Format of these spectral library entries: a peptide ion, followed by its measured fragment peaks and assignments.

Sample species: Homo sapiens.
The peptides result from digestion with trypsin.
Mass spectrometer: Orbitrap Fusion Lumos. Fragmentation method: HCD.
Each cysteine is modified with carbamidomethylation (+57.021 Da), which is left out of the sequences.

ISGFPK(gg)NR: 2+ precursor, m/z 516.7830
102.1619 1
120.0800 11 imm(F)
129.1019 1
173.1277 15 a2+
175.1178 2 y1+
177.1015 7 int(GF-CO)
178.2225 5
183.1121 2 b2-H2O+
201.1227 14 b2+
205.0965 1 int(GF)
240.1338 17 b3-H2O+
258.1444 11 b3+
264.1337 5
289.1612 3 y2+
292.1291 3 int(SGF)
303.1724 1
314.6372 1
314.6797 36 y4++
377.2182 16 a4+
388.2138 4 y5++
403.2224 1
405.2124 2 b4+
454.2440 1 int(PK(gg)N)
459.7634 1
460.2455 4 y7++
499.2546 1
531.3005 4 y3+
611.3269 6 y4-NH3+
628.3535 100 y4+
678.3321 2
775.4208 5 y5+
815.4254 1
832.2586 1
832.4426 41 y6+
901.4634 3 y7-H2O+
919.4750 47 y7+
919.6878 1
929.4542 2
How sure: 85%
Close rivals: LSGFPK(gg)NR 10%

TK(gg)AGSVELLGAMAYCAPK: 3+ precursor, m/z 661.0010
171.1139 5 int(LG)
178.2130 36
182.0922 3
199.1801 7
214.9456 4
223.0010 4
226.1536 6 y2-H2O+
244.1659 19 y2+
284.1982 5 int(LLG)
291.9095 4
309.1588 4
315.2040 10 y3+
331.1447 4 int(GAMA)
344.1932 5 b2+
354.3413 4
394.2016 9 b7++
436.7402 5
450.7440 6 b8++
475.2334 16 y4+
535.7934 10 b10++
559.2796 5 b5+
579.2642 4
638.3000 26 y5+
658.3514 13 b6+
672.3695 5
709.3347 37 y6+
725.2687 6
771.4207 5
787.3950 63 b7+
804.4258 5
840.3755 32 y7+
882.4644 9 b8-H2O+
900.4794 65 b8+
911.4106 20 y8+
957.4987 7
968.4336 100 y9+
1081.5188 16 y10+
1141.6274 7 b11+
How sure: 99%